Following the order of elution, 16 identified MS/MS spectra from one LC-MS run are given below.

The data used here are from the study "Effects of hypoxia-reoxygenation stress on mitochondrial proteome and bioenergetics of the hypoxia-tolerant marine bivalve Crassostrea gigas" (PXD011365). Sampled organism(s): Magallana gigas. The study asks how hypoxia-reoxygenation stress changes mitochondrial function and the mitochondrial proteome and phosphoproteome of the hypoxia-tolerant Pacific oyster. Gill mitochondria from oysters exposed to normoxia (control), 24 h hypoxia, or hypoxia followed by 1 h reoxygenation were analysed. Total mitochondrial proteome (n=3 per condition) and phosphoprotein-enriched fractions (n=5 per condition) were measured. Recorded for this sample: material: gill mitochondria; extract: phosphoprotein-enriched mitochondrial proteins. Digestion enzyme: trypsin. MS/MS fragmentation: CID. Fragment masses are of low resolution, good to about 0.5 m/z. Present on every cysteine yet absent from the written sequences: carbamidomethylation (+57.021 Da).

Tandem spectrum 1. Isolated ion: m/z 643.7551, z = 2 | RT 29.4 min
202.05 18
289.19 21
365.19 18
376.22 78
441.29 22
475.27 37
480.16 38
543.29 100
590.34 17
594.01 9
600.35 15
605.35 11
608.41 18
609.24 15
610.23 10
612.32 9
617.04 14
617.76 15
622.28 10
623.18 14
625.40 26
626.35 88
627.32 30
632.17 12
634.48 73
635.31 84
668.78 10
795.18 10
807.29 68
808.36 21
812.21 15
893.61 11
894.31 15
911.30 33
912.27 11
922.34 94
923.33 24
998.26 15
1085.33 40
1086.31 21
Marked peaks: {"289.19": "y3 +GGR", "376.22": "y4 +S", "475.27": "y5 +V", "590.34": "y6 +D", "807.29": "y8 +CG", "922.34": "y9 +D", "1085.33": "y10 +Y", "543.29": "y10 2+", "600.35": "y11 2+ +N", "202.05": "b2 +SN", "365.19": "b3 +Y", "480.16": "b4 +D", "812.21": "b7 +CGD", "911.30": "b8 +V", "998.26": "b9 +S", "622.28": "b5-H2O", "623.18": "b5-NH3", "795.18": "b7-NH3", "894.31": "b8-NH3", "634.48": "precursor-H2O 2+", "808.36": "y8 isotope", "912.27": "b8 isotope", "923.33": "y9 isotope", "1086.31": "y10 isotope"}
Match: SNYDCGDVSGGR
Assignment confidence: 99%
Other possibilities: none close
Error: -2.9 ppm | Protein match: Galactosylceramide sulfotransferase (CGI_10015992, K1QNX8) | Protein's organism: Magallana gigas

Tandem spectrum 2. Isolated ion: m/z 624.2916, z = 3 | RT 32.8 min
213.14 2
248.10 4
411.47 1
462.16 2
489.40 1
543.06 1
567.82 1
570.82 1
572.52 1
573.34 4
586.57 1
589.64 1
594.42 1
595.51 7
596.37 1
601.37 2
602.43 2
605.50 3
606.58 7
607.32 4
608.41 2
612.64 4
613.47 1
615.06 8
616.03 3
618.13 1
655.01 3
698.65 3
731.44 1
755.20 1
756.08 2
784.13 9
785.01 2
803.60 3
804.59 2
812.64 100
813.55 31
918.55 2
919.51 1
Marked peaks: {"605.50": "y11 2+", "655.01": "y12 2+ +V", "698.65": "y13 2+ +S", "784.13": "y15 2+ +GN", "812.64": "y16 2+ +G", "595.51": "y17 3+ +C", "248.10": "b2 +SC"}
Match: SCGGNSVSSVDKTTCIAK
Assignment confidence: 90%
Other possibilities: none close
Error: -1.7 ppm | Protein match: Sushi, von Willebrand factor type A, EGF and pentraxin domain-containing protein 1 (A0A8W8JQB4) | Protein's organism: Magallana gigas

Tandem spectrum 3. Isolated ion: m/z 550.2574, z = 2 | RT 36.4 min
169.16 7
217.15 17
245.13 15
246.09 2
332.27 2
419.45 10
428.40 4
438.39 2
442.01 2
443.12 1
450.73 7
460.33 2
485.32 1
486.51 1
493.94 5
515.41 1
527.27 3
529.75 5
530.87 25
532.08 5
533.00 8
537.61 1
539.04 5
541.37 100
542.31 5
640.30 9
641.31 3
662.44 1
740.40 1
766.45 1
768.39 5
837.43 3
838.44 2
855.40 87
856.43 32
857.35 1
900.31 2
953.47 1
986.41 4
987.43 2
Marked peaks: {"438.39": "y4", "640.30": "y6 +SD", "768.39": "y7 +Q", "855.40": "y8 +S", "428.40": "y8 2+", "986.41": "y9 +M", "493.94": "y9 2+", "245.13": "b2 +IM", "460.33": "b4 +SQ", "953.47": "b9", "837.43": "y8-H2O", "419.45": "y8-H2O 2+", "217.15": "a2", "541.37": "precursor-H2O 2+", "641.31": "y6 isotope", "856.43": "y8 isotope", "987.43": "y9 isotope"}
Match: IMSQSDGSFK
Assignment confidence: 99%
Other possibilities: none close
Error: -1.2 ppm

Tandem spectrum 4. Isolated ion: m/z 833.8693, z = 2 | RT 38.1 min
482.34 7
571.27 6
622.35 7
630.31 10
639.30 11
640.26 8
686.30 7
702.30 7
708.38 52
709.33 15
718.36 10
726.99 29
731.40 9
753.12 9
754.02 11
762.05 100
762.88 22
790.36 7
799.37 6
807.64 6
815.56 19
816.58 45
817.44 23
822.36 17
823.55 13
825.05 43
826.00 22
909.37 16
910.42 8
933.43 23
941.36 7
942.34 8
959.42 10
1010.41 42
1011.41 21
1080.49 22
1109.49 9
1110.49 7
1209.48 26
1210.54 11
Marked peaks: {"482.34": "y4", "708.38": "y6 +PE", "822.36": "y7 +N", "909.37": "y8 +S", "1010.41": "y9 +T", "1109.49": "y10 +V", "762.05": "y14 2+", "959.42": "b10", "639.30": "b7-H2O", "941.36": "b10-H2O", "942.34": "b10-NH3", "825.05": "precursor-H2O 2+", "709.33": "y6 isotope", "910.42": "y8 isotope", "1011.41": "y9 isotope", "1110.49": "y10 isotope"}
Match: GSPDNSVTSNPEYGSR
Assignment confidence: 90%
Other possibilities: none close
Error: +0.6 ppm

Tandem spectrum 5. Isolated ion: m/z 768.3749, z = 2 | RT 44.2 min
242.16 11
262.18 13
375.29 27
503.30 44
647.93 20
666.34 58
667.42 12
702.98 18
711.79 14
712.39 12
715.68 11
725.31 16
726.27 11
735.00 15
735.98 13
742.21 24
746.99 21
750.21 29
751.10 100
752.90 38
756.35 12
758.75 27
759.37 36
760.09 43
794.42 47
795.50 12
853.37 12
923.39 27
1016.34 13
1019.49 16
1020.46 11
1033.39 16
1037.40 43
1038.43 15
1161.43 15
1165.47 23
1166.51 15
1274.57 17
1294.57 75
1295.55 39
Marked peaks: {"262.18": "y2 +SR", "375.29": "y3 +L", "503.30": "y4 +Q", "666.34": "y5 +Y", "794.42": "y6 +Q", "923.39": "y7 +E", "1037.40": "y8 +N", "1165.47": "y9 +Q", "1294.57": "y10 +E", "647.93": "y10 2+", "711.79": "y11 2+ +Q", "242.16": "b2 +IQ", "742.21": "b6", "1033.39": "b8 +QY", "1161.43": "b9 +Q", "1274.57": "b10 +L", "1019.49": "y8-H2O", "702.98": "y11-H2O 2+", "725.31": "b6-NH3", "853.37": "b7-NH3", "1016.34": "b8-NH3", "759.37": "precursor-H2O 2+", "667.42": "y5 isotope", "795.50": "y6 isotope", "1038.43": "y8 isotope", "1166.51": "y9 isotope", "1295.55": "y10 isotope"}
Match: IQEQNEQYQLSR
Assignment confidence: 99%
Other possibilities: none close
Error: -1.5 ppm

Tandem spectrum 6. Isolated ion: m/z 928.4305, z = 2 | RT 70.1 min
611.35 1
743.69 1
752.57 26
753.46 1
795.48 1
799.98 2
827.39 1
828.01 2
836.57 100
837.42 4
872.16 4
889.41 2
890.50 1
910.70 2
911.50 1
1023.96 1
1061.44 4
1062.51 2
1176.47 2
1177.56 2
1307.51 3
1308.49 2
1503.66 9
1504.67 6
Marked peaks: {"889.41": "y7", "1061.44": "y9 +GD", "1176.47": "y10 +D", "1307.51": "y11 +M", "1503.66": "y13 +PV", "752.57": "y13 2+", "836.57": "y15 2+ +PA", "872.16": "y16 2+ +A", "795.48": "b8", "890.50": "y7 isotope", "1062.51": "y9 isotope", "1177.56": "y10 isotope", "1308.49": "y11 isotope", "1504.67": "y13 isotope"}
Match: LAPAPVMDGDQNSSYYK
Assignment confidence: 90%
Other possibilities: none close
Error: +0.3 ppm

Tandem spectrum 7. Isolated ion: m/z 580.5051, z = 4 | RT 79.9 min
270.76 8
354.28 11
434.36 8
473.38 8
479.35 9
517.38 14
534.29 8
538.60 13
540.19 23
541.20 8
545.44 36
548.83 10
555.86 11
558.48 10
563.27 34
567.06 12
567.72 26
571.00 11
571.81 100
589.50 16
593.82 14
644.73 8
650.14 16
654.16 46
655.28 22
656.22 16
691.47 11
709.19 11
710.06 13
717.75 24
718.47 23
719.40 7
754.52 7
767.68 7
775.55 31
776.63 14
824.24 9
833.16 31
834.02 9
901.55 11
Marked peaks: {"589.50": "y9 2+", "654.16": "y10 2+ +E", "775.55": "y12 2+ +DQ", "517.38": "y12 3+", "833.16": "y13 2+ +D", "555.86": "y13 3+", "593.82": "y14 3+ +N", "571.81": "b9 2+", "644.73": "y10-H2O 2+", "717.75": "y11 2+ or y16 3+"}
Match: [Gln->pyro-Glu]-QGWWNDDQENEWKEESKK
Assignment confidence: 90%
Other possibilities: none close
Error: +1.6 ppm

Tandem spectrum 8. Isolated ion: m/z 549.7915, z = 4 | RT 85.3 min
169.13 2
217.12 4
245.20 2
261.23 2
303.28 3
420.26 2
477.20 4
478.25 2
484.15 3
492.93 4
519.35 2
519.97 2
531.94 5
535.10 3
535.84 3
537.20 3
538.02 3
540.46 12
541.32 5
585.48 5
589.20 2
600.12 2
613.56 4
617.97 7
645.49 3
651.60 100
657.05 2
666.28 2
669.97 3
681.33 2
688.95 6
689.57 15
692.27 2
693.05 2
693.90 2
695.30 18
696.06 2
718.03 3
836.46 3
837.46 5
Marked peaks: {"531.94": "y4", "651.60": "y18 3+", "695.30": "y19 3+ +M", "617.97": "b6", "689.57": "b13-NH3 2+ or b13-H2O 2+"}
Match: IMTSQGHEIDALVLVGNDKR
Assignment confidence: 90%
Other possibilities: none close
Error: +0.0 ppm

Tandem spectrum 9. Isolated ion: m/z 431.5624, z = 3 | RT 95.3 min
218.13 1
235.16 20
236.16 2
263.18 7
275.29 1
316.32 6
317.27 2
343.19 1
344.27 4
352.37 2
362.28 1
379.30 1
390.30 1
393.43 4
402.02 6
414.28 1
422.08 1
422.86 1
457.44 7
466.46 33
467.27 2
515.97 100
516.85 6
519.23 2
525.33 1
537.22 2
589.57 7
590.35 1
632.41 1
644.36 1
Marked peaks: {"466.46": "b9 2+"}
Match: STATQVDDLKSK
Assignment confidence: 90%
Other possibilities: none close
Error: +2.6 ppm

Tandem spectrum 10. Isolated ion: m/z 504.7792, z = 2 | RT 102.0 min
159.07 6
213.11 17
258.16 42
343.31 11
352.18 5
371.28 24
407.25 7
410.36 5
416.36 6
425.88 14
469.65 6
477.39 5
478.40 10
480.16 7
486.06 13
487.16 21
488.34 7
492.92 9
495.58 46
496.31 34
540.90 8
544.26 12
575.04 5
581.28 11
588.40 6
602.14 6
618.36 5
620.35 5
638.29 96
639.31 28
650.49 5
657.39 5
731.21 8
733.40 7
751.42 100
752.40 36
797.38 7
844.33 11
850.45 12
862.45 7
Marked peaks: {"480.16": "y3 +FWK", "581.28": "y4 +T", "638.29": "y5 +G", "751.42": "y6 +L", "850.45": "y7 +V", "425.88": "y7 2+", "258.16": "b3 +TGV", "371.28": "b4 +L", "862.45": "b8", "620.35": "y5-H2O", "733.40": "y6-H2O", "410.36": "b5-H2O", "844.33": "b8-H2O", "343.31": "a4", "495.58": "precursor-H2O 2+", "639.31": "y5 isotope", "752.40": "y6 isotope"}
Match: TGVLGTFWK
Assignment confidence: 99%
Other possibilities: none close
Error: -0.2 ppm | Protein match: Protein kish (A0A8W8K714) | Protein's organism: Magallana gigas

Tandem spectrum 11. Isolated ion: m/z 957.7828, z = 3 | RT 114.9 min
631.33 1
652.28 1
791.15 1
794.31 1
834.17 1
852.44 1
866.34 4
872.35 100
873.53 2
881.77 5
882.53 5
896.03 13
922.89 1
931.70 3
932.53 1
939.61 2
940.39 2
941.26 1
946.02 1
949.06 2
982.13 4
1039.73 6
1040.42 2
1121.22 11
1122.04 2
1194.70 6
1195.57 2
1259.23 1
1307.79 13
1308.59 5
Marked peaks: {"881.77": "y16 2+", "931.70": "y17 2+ +V", "982.13": "y18 2+ +T", "1039.73": "y19 2+ +D", "1121.22": "y20 2+ +Y", "1194.70": "y21 2+ +F", "1307.79": "y23 2+ +PE", "872.35": "y23 3+", "896.03": "y24 3+ +A"}
Match: DAAPEFYDTVPTTGYFYSGANTEVKK
Assignment confidence: 90%
Other possibilities: none close
Error: -0.7 ppm

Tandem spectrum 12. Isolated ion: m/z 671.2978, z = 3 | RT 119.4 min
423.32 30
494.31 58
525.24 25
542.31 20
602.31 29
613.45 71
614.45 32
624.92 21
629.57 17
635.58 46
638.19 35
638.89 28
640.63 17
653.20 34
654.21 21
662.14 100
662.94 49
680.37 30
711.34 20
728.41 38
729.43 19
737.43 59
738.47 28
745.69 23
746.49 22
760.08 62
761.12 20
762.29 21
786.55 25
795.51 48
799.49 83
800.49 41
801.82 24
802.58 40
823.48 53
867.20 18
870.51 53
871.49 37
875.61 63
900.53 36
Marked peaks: {"423.32": "y3 +TFR", "494.31": "y4 +A", "680.37": "y5 +W", "737.43": "y6 +G", "900.53": "y7 +Y", "875.61": "y14 2+", "638.19": "b10 2+", "760.08": "b12 2+ +GW", "795.51": "b13 2+ +A", "786.55": "b13-H2O 2+", "738.47": "y6 isotope"}
Match: FDPIHEDEEYGWATFR
Assignment confidence: 90%
Other possibilities: none close
Error: -1.6 ppm | Protein match: Uncharacterized protein (A0A8W8JQI7) | Protein's organism: Magallana gigas

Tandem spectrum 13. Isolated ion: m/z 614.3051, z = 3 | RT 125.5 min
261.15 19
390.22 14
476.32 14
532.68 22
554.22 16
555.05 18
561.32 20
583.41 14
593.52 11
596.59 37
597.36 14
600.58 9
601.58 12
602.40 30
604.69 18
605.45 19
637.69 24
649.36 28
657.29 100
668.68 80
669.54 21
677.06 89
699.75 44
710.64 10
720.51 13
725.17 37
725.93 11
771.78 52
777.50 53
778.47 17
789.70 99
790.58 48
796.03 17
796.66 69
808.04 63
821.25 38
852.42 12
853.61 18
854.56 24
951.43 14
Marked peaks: {"261.15": "y2 +NK", "649.36": "y6", "720.51": "y7 +A", "777.50": "y8 +G", "699.75": "y13 2+", "852.42": "b7", "951.43": "b8 +V", "476.32": "b8 2+", "532.68": "b9 2+ +L", "561.32": "b10 2+ +G", "596.59": "b11 2+ +A", "778.47": "y8 isotope"}
Match: MSQPNFFVLGAPGFSNK
Assignment confidence: 90%
Other possibilities: none close
Error: -2.3 ppm | Protein match: Uncharacterized protein (A0A8W8M7A8) | Protein's organism: Magallana gigas

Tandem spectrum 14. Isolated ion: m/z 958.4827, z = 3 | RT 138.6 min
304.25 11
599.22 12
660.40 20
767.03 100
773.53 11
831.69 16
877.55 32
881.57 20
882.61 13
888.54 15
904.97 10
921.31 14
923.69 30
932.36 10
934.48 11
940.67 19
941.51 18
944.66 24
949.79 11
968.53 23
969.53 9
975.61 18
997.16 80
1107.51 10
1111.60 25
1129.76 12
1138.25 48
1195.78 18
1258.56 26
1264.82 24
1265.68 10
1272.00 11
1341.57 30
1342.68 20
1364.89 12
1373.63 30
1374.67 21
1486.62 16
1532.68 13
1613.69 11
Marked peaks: {"660.40": "y6", "773.53": "y7 +L", "888.54": "y8 +D", "975.61": "y9 +S", "1532.68": "y14", "767.03": "y14 2+", "831.69": "y15 2+ +E", "904.97": "y16 2+ +F", "997.16": "y18 2+ +SP", "1138.25": "y21 2+ +PNA", "1195.78": "y22 2+ +D", "599.22": "b6", "881.57": "b9 +PNA", "968.53": "b10 +S", "1341.57": "b13 +PFE", "1107.51": "b21 2+", "1264.82": "b24 2+ +SNL", "944.66": "y17-H2O 2+", "882.61": "b9 isotope", "969.53": "b10 isotope", "1342.68": "b13 isotope"}
Match: IASVLDPNASPFEPFGQQSDLSNLQAK
Assignment confidence: 90%
Other possibilities: none close
Error: +0.7 ppm

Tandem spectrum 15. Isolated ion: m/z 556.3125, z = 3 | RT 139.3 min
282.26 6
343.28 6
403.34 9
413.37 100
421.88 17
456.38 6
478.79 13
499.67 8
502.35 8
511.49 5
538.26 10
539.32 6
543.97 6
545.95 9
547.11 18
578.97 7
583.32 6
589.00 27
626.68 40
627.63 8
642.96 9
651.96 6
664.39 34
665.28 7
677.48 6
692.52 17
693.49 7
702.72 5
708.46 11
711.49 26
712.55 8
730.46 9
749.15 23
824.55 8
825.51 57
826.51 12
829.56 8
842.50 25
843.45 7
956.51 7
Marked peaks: {"825.51": "y7", "413.37": "y7 2+", "956.51": "y8 +M", "478.79": "y8 2+", "578.97": "y10 2+ +SL", "642.96": "y11 2+ +Q", "692.52": "y12 2+ +V", "749.15": "y13 2+ +I", "511.49": "b5", "711.49": "b7 +SL", "842.50": "b8 +M", "421.88": "b8 2+", "543.97": "b10 2+ +PF", "824.55": "b8-H2O", "712.55": "b7 isotope", "826.51": "y7 isotope", "843.45": "b8 isotope"}
Match: GIIVQSLMPFYVATK
Assignment confidence: 90%
Other possibilities: none close
Error: -0.4 ppm | Protein match: Inactive hydroxysteroid dehydrogenase-like protein 1 (CGI_10001310, K1PEM6) | Protein's organism: Magallana gigas

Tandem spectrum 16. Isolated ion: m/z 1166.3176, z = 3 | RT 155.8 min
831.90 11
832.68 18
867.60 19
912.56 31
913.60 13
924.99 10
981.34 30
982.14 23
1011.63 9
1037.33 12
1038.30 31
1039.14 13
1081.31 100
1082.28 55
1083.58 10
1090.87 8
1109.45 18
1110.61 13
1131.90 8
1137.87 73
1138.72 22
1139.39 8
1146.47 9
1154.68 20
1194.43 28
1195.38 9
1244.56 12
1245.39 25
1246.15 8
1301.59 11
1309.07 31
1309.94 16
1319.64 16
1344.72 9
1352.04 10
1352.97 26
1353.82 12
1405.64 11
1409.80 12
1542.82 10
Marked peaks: {"912.56": "y9", "1011.63": "y10 +V", "867.60": "y18 2+", "981.34": "y20 2+ +NL", "1081.31": "y22 2+ +SL", "1137.87": "y23 2+ +L", "1194.43": "y24 2+ +L", "1319.64": "b12-NH3", "1405.64": "b13-H2O", "1309.07": "y26 2+ or y13", "913.60": "y9 isotope"}
Match: TFTTDDLSQTLLSLNLAPSAVLIAVPGKPSVISK
Assignment confidence: 90%
Other possibilities: none close
Error: -3.7 ppm